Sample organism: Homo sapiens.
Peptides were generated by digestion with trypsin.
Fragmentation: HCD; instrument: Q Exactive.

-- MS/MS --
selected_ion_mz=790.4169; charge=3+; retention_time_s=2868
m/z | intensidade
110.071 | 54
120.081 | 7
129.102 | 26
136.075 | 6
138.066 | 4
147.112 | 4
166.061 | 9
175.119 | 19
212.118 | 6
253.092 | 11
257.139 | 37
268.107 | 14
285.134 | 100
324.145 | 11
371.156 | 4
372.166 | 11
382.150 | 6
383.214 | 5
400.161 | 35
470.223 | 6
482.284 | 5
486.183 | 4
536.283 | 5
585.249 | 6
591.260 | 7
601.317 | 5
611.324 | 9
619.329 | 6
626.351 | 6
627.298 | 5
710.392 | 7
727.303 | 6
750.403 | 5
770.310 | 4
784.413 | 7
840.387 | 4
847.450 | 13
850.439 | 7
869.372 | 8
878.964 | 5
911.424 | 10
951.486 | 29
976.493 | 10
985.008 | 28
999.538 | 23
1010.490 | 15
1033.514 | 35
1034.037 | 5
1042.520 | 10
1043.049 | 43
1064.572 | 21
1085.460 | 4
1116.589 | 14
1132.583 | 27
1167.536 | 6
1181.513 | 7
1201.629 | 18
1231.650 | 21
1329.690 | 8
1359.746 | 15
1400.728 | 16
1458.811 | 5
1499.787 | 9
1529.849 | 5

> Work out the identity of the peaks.
mz,ion
285.134,b2+
110.071,imm. H
1043.049,y19++
257.139,a2+
1033.514,y9+
985.008,b18-H2O++
1132.583,y10+
999.538,y18++
1231.650,y11+
175.119,y1+
1010.490,b9+
1359.746,y12+
1116.589,y20++
847.450,y7+
372.166,b3+
976.493,y8+
911.424,b8+
611.324,y5+
710.392,y6+
120.081,imm. F
784.413,prec-H2O+++
619.329,b11++
727.303,b6+
1529.849,y14+
1458.811,y13+
482.284,y4+
383.214,y3+
840.387,b7+

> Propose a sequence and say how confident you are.
HFSPEEIAVKVVGEHVEVHAR, probability 99%